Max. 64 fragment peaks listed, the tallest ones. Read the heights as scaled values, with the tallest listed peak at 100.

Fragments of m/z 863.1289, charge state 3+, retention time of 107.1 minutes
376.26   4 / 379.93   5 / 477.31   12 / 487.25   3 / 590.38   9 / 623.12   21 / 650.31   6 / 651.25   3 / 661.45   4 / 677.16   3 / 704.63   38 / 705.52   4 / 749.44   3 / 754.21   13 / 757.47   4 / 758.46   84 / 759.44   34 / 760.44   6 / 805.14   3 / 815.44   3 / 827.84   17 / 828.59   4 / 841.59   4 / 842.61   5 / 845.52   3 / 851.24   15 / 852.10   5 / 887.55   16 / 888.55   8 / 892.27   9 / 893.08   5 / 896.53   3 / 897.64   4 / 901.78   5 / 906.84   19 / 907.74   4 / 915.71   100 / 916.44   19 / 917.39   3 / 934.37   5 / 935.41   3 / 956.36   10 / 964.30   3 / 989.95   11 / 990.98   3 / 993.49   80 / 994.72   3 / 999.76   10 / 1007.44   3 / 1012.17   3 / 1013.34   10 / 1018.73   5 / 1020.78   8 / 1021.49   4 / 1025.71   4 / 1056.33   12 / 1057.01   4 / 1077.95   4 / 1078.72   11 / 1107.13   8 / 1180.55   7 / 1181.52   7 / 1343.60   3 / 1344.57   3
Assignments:
b13^2+: 915.71
y5: 758.46
y8^2+: 704.63
y5 13C: 759.44
y7^2+: 623.12
b13-18^2+ or b13-17^2+: 906.84
b8-18: 916.44
y10^2+: 827.84
y6: 887.55
b12^2+: 851.24
y9^2+: 754.21
b16^2+: 1056.33
y2: 477.31
b15^2+: 999.76
y12^2+: 956.36
y11^2+: 892.27
y3: 590.38
y6 13C: 888.55
y13^2+: 1020.78
b10: 1180.55
b8: 934.37
y4: 661.45
y1: 376.26
b11: 1343.60
b8 13C: 935.41
b11 13C: 1344.57
Candidates, best first:
1. FGDLDEQEFVYK(+229.16)EPAITK(+229.16)	99%
Chemical formula: C114[13C]8H185N23[15N]2O36 | Precursor error: +1.0 ppm | Share of listed intensity explained: 66% | Cleavages seen: 13 of 17 | Order not shown by the fragments: F1-D5

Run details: Material from Homo sapiens was analysed. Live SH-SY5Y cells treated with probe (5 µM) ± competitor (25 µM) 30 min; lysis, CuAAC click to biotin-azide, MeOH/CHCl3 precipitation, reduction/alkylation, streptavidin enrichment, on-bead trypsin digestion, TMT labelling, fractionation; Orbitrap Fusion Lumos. The sample was digested using trypsin. Measured on Orbitrap Fusion Lumos (CID). Fragment m/z values are accurate only to about 0.5.